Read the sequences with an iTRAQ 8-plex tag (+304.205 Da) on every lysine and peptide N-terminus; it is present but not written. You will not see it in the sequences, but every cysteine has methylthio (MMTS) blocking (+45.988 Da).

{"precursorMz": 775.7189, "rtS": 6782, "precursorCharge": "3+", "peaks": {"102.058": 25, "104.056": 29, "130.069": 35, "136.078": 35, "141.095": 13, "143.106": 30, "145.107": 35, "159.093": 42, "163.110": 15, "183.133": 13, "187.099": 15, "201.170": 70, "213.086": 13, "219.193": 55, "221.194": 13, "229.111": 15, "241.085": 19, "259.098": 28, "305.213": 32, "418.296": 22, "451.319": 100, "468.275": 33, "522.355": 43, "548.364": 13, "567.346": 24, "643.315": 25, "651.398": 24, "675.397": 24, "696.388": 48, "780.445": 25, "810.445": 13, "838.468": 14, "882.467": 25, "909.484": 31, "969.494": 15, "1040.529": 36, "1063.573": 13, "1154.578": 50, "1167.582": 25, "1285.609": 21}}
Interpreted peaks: 451.319 -> y1 +K, 522.355 -> y2 +A, 651.398 -> y3 +E, 780.445 -> y4 +E, 909.484 -> y5 +E, 643.315 -> y8^2 +NMM, 468.275 -> b1 +Y, 567.346 -> b2 +V, 696.388 -> b3 +E, 882.467 -> b4 +W, 969.494 -> b5 +S, 1040.529 -> b6 +A, 1154.578 -> b7 +N, 1285.609 -> b8 +M, 136.078 -> immonium Y, 159.093 -> immonium W, 305.213 -> whole tag
Sequence: YVEWSANMMEEEAK
Assignment confidence: confident
Modifications: only the fixed ones
Mass error: +3.0 ppm
Intensity explained: 53%
Cleavages seen: 13 of 13
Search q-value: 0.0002
Residues the ladder does not order: none

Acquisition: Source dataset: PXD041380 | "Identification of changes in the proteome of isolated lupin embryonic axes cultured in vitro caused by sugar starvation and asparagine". Species in the dataset: Lupinus albus and Lupinus mutabilis. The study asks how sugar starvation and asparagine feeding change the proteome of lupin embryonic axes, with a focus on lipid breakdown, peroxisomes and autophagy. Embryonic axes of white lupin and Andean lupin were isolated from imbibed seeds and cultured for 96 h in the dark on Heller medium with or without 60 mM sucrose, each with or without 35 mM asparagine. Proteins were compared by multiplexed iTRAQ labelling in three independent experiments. Sample conditions: material: embryonic axes; time: 96 h in vitro culture; medium: Heller medium. The enzyme used for digestion was trypsin. The peptides were measured on Q Exactive.